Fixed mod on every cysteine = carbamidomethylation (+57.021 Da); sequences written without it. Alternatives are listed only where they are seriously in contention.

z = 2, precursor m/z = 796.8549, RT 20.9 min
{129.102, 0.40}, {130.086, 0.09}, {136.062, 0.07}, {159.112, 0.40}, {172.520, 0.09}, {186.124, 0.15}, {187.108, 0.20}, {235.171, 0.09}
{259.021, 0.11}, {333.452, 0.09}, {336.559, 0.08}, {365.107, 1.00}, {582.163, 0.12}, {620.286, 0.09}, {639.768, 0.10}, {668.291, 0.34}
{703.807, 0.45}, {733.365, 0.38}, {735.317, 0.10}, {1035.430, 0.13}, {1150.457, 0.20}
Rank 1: SVAGKDDNADTDQEK [99%]
PTMs: none
Formula: C62H101N19O30
Calculated monoisotopic mass: 1591.6962 Da
Precursor error: -0.6 ppm
Measured neutral mass: 1591.695 Da
Order not shown by the fragments: S1-V2, D7-A9, T11-K15
Peak labels: y1-H2O+ 129.102, y1-NH3+ 130.086, a2+ 159.112, GK internal 186.124, b2+ 187.108, y5+ 620.286, y11++ 639.768, y12++ 668.291, y13++ 703.807, y6+ 735.317, y9+ 1035.430, y10+ 1150.457

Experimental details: The biological material was derived from Mus musculus. Recorded for this sample: genotype: wild type. Peptides were produced with trypsin as the protease. The instrument was Q Exactive Plus, and the fragmentation method was HCD.